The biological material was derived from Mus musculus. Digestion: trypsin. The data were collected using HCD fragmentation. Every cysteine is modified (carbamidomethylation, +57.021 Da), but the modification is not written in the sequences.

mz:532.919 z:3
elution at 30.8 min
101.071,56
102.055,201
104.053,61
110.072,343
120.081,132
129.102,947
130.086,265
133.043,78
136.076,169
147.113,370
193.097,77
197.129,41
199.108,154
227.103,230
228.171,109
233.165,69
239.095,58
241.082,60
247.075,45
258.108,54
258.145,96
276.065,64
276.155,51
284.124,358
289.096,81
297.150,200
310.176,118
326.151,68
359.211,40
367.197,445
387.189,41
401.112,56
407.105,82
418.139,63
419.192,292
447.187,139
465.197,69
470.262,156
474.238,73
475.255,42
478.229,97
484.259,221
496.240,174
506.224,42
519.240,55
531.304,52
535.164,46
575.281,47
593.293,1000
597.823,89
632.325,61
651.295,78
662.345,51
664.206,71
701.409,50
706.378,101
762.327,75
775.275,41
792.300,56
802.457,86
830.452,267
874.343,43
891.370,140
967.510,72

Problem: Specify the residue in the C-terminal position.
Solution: Lysine (K)

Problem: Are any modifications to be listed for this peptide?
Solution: Negative.

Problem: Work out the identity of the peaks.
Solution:
* 101.071 = Q immonium
* 102.055 = E immonium
* 104.053 = M immonium
* 129.102 = y1-H2O
* 130.086 = y1-NH3
* 133.043 = C(cam) immonium
* 136.076 = Y immonium
* 147.113 = y1
* 228.171 = b2
* 284.124 = int PEG
* 297.150 = y5++
* 310.176 = y2
* 359.211 = b3
* 367.197 = y3
* 407.105 = int MDC
* 418.139 = int CQE
* 447.187 = int PEGY
* 474.238 = b4
* 478.229 = y4-H2O
* 496.240 = y4
* 535.164 = int MDCQ
* 575.281 = y5-H2O
* 593.293 = y5
* 706.378 = y6
* 762.327 = b6
* 874.343 = b7-NH3
* 891.370 = b7

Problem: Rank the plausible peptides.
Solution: VKMDCQEIPEGYK
Confidence: 0.99
Other possibilities: none
Probable second peptide in the scan: FIRNIGEHINEEK (3+, m/z 533.62): y2 276.155, y4 519.240, b4 531.304, y5 632.325, b6 701.409, b7 830.452, b8 967.510